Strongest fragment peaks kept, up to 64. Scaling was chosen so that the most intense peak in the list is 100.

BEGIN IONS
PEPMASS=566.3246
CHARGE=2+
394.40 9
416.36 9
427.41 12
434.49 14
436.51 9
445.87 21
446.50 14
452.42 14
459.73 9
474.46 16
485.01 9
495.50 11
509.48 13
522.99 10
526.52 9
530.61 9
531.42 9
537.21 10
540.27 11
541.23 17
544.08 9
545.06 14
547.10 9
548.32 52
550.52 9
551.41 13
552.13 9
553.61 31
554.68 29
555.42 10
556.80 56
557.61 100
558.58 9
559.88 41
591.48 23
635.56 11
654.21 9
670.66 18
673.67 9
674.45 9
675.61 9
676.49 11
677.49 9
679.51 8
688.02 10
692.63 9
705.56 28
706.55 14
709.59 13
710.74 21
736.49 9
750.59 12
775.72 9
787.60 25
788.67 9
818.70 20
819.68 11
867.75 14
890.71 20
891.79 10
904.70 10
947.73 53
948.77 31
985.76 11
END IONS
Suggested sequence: AIELNPAYIK (very strong)
Modifications: none | Chemical formula: C53H86N12O15 | Share of listed intensity explained: 29% | Cleavages seen: 6 of 9 | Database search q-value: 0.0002 | Precursor neutral mass: 1130.635 Da | Order not fixed by the main ion series: A1-I2, P6-A7, Y8-I9
Explained peaks: 427.41 (b4), 557.61 (precursor-H2O^2+), 591.48 (y5), 705.56 (y6), 706.55 (y6 isotope), 709.59 (b7), 818.70 (y7), 819.68 (y7 isotope), 947.73 (y8), 948.77 (y8 isotope), 985.76 (b9)

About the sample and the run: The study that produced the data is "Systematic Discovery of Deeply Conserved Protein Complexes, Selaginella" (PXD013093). The sample material stems from Selaginella moellendorffii. Recorded for this sample: run type: fraction series; material: green tissue; extract: native protein extract, size exclusion chromatography; fraction: SEC fraction 20. The protease used was trypsin. Note that the instrument was Orbitrap Fusion Lumos. Fragment m/z values are accurate only to about 0.5.